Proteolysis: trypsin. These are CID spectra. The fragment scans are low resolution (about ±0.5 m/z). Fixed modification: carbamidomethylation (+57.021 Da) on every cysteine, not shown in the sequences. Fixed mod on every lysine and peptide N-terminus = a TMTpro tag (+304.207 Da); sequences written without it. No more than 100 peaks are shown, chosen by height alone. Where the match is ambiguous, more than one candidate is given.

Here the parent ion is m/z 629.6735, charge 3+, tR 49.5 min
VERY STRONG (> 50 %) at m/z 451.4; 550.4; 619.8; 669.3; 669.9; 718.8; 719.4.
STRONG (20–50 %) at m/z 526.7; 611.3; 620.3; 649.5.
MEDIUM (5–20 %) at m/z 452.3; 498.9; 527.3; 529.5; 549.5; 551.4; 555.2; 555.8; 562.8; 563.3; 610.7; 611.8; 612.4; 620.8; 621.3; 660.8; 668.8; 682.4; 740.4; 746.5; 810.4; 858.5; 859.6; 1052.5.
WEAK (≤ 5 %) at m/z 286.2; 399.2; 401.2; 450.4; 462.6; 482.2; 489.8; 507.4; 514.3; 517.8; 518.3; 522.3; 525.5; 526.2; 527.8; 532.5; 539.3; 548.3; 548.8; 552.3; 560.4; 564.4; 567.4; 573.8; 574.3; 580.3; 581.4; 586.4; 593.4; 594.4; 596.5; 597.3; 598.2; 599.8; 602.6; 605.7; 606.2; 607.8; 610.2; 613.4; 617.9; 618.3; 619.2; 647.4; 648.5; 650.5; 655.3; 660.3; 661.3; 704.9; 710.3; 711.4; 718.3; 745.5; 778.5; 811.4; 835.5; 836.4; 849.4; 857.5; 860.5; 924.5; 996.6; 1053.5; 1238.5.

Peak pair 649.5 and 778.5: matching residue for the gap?
They sit 129.0 apart, and that matches glutamate (E) (residue mass 129.0).

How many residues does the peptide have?
It contains 11 residues.

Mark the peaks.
[(451.4, "y1 +K"), (550.4, "y2 +V"), (649.5, "y3 +V"), (778.5, "y4 +E"), (835.5, "y5 +G"), (567.4, "b2 +DF"), (682.4, "b3 +D"), (810.4, "b4 +Q"), (924.5, "b5 +N"), (1052.5, "b6 +Q"), (526.7, "b6++"), (555.2, "b7++ +G"), (1238.5, "b8 +E"), (619.8, "b8++"), (669.3, "b9++ +V"), (718.8, "b10++ +V"), (452.3, "y1 13C"), (551.4, "y2 13C"), (650.5, "y3 13C"), (811.4, "b4 13C"), (836.4, "y5 13C"), (1053.5, "b6 13C")]

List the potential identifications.
1. DFDQNQGEVVK | near certain

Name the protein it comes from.
Tyrosine-protein kinase Lck (LCK, P06239), residues 169 to 179.

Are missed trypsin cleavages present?
No, none.

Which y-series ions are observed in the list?
y1, y2, y3, y4 and y5.